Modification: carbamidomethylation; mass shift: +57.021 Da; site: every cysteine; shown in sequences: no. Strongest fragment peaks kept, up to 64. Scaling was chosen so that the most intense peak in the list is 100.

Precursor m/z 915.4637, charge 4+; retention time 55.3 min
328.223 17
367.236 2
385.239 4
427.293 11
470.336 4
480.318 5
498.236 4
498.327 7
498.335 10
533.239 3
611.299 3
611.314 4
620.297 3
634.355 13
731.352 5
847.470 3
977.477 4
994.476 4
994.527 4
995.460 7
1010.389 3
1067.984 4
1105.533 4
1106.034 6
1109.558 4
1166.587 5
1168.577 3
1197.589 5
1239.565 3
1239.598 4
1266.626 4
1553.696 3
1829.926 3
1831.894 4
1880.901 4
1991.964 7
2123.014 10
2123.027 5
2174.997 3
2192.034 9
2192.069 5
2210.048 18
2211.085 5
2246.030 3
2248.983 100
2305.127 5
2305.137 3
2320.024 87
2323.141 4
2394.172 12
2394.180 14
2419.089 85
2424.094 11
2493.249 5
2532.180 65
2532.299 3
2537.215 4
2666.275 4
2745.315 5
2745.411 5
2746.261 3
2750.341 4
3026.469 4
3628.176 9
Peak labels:
634.355: y6
731.352: b14(2+)
847.470: y8
994.527: y9
1105.533: b21(2+)
1106.034: b21(2+) isotope
1109.558: y10
1166.587: y11
1197.589: b23(2+)
1266.626: b25-18(2+)
1880.901: b18
2123.014: b20
2192.034: b21-18
2210.048: b21
2305.127: b22-18
2323.141: b22
2394.172: b23
2493.249: b24
2745.411: y26
Top candidate: VTVNGVSQEVSHSHASNFLESIAVGDFNVPAGYVK - probable
Mods: none
Formula: C162H248N44O53
Calculated monoisotopic mass: 3657.8063 Da
Error: +5.3 ppm
Matched intensity: 18%
Backbone bonds with an ion: 12 of 34
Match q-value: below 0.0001
Source protein: DUF3472 domain-containing protein (D1632_14290, A0A3M7LB49)
Residues: 128-162
Organism: Chryseobacterium nematophagum
Precursor neutral mass: 3657.826 Da

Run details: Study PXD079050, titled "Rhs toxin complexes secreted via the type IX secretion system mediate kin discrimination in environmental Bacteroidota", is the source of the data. The sample under study is from Chryseobacterium nematophagum. Experimental condition: material: culture supernatant (secreted proteins); genotype: wild type; time: overnight culture; extract: TCA precipitation. Protein cleavage by trypsin. Acquisition was done on timsTOF HT.